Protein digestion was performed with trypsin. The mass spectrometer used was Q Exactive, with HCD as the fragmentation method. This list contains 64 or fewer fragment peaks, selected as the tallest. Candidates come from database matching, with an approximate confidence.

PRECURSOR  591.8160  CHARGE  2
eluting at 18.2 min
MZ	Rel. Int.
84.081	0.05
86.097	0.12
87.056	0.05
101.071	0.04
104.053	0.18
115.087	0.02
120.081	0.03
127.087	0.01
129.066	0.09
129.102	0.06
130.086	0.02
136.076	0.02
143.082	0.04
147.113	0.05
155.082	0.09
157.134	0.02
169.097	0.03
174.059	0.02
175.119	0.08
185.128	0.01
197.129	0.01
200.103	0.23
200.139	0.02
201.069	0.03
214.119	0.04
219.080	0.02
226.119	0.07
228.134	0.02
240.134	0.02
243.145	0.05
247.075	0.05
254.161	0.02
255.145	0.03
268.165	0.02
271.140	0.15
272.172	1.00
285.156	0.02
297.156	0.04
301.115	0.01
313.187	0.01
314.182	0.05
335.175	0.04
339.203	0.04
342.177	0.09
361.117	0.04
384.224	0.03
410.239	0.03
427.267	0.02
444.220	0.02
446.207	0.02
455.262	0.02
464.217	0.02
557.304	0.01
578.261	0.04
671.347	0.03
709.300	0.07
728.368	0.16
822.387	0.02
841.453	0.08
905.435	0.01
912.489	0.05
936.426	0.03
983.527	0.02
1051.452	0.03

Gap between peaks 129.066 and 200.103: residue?
The difference is 71.037, which corresponds to alanine (A), residue mass 71.037.

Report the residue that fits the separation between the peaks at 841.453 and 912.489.
They sit 71.036 apart, and that matches alanine (A) (residue mass 71.037).

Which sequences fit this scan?
GAAAALGNIGDPR
Conf.: 99%

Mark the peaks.
y1 +R 175.119 | y2 +P 272.172 | y4 +GD 444.220 | y5 +I 557.304 | y6 +N 671.347 | y7 +G 728.368 | y8 +L 841.453 | y9 +A 912.489 | y10 +A 983.527 | b2 +GA 129.066 | b3 +A 200.103 | b4 +A 271.140 | b5 +A 342.177 | b6 +L 455.262 | y2-H2O 254.161 | y2-NH3 255.145 | a2 101.071 | a4 243.145 | a5 314.182 | a6 427.267 | internal AA-CO 115.087 | internal AA 143.082 | internal AL-CO 157.134 | internal AL 185.128 | internal NI-CO 200.139 | internal AAA 214.119 | internal NI 228.134 | internal LGN 285.156 | internal AALG 313.187 | imm L/I 86.097 | imm N 87.056

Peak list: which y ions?
y1, y2, y4, y5, y6, y7, y8, y9 and y10.

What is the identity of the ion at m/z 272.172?
Assignment for m/z 272.172: y2, i.e. the last 2 residues (PR), charge 1+.